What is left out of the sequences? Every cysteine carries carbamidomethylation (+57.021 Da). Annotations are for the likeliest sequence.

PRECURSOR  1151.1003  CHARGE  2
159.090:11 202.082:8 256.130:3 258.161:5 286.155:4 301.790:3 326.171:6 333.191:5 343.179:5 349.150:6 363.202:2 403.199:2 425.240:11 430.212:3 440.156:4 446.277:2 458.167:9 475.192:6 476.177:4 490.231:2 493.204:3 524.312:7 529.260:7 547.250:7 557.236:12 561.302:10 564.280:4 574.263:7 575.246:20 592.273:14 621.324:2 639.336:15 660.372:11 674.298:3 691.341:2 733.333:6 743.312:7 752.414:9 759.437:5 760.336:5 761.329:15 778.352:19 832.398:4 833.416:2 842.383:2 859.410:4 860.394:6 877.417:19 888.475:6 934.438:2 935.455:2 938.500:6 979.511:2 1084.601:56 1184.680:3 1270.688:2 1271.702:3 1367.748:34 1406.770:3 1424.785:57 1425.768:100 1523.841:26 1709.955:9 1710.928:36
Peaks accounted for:
ion	m/z
y(2) +WK	333.191
y(3) +L	446.277
y(4) +D	561.302
y(5) +V	660.372
y(6) +V	759.437
y(7) +E	888.475
y(9) +PV	1084.601
y(11) +SV	1270.688
y(12) +P	1367.748
y(13) +G	1424.785
y(14) +V	1523.841
b(2) +SN	202.082
b(3) +F	349.150
b(5) +SG	493.204
b(6) +V	592.273
b(7) +W	778.352
b(8) +V	877.417
b(9) +G	934.438
y(13)-H2O	1406.770
b(5)-H2O	475.192
b(5)-NH3	476.177
b(6)-H2O	574.263
b(6)-NH3	575.246
b(7)-H2O	760.336
b(7)-NH3	761.329
b(8)-H2O	859.410
b(8)-NH3	860.394
a(6)	564.280
int. VW-CO	258.161
int. VW	286.155
int. PVE	326.171
int. VPVE	425.240
int. PVEVVD	639.336
imm W	159.090
y(11) isotope	1271.702
Peptide candidates:
1. SNFSGVWVGPSVPVEVVDLWK, high, 99%
Modifications: none | Mass error: +0.8 ppm | Explained intensity: 61% | Bonds covered: 15 of 20 | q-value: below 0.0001 | Taxon: Sordaria macrospora

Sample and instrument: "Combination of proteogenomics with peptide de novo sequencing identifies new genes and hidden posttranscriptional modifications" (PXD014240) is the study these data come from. The sample comes from Sordaria macrospora. Sample conditions: strain: R19027 (wild type); genotype: wild type; genome: PRJNA391581; material: mycelium; time: 7 days; medium: BMM liquid medium; method: trypsin digestion, pH 8. Digestion of the proteins employed trypsin.